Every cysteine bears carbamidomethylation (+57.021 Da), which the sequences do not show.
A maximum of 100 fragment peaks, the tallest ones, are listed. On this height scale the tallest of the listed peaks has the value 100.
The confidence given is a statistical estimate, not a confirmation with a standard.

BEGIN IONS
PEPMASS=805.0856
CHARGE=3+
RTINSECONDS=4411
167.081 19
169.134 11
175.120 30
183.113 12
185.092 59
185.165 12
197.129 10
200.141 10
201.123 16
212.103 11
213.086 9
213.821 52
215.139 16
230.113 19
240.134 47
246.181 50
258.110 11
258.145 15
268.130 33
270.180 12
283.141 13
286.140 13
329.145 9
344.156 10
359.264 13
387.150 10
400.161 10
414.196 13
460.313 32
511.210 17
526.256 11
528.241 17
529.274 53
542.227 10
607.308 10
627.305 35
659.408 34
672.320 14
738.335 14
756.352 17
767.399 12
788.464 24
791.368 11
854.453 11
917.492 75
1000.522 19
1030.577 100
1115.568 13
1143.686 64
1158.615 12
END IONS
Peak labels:
ion	m/z
y2 +VK	246.181
y3 +I	359.264
y4 +T	460.313
y6 +AQ	659.408
y8 +EE	917.492
y9 +L	1030.577
y17(2+)	1000.522
b2 +PS	185.092
b3 +T	286.140
b4 +Q	414.196
b5 +N	528.241
b6 +V	627.305
b7 +E	756.352
b2-H2O	167.081
b3-H2O	268.130
b5-NH3	511.210
b7-H2O	738.335
a3	258.145
internal TI-H2O	197.129
internal TQ-H2O	212.103
internal TI	215.139
internal TQ	230.113
internal EQ	258.110
internal EAQ	329.145
internal TQN	344.156
internal EEQ	387.150
Likeliest peptide: PSTQNVEEQEKLLEEAQTIVK (99%)
Modifications: none
Mass error: -1.4 ppm
Explained intensity: 58%
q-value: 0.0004
Measured neutral mass: 2412.235 Da
Order taken from the database: P1-S2, E8-L12, A16-Q17, V20-K21

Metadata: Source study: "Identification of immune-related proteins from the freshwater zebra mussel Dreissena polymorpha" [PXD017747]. Sample species: Dreissena polymorpha. Digestion: trypsin. Instrument for these spectra: Q Exactive HF.